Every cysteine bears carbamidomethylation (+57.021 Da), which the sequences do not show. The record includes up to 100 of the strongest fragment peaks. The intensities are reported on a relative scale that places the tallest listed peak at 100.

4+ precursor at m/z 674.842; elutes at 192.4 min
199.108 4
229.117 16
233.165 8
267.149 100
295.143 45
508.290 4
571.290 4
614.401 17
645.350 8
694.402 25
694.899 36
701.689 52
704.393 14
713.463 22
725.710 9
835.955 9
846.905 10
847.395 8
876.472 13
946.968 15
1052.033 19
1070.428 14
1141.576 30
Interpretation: FFIDAPLSLGEHDLPEAQAHYIGR (confidence 0.85)
Molecular formula: C124H182N32O36; Calculated mass: 2695.3395 Da; Intensity explained: 63%; Cleavages seen: 7 of 23; Protein: Ribosomal RNA small subunit methyltransferase E (rsmE, Q88D43); Protein positions: 6-29; Organism: Pseudomonas putida; Measured neutral mass: 2695.339 Da
Annotated peaks: 229.117 = internal-ID; 267.149 = a2; 295.143 = b2; 508.290 = y4; 571.290 = y10 2+; 645.350 = y5; 701.689 = y19 3+; 846.905 = y15 2+; 946.968 = y17 2+; 1052.033 = y19 2+; 1141.576 = y10

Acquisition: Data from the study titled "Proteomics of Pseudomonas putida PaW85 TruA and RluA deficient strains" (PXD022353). This one is from Pseudomonas putida KT2440. Sample details: strain: PaW85 (KT2440 isogenic); material: whole cells; genotype: truA deletion; medium: M9 glucose + casamino acids; time: mid-log phase. The sample was digested using trypsin. The mass spectrometer was LTQ Orbitrap XL.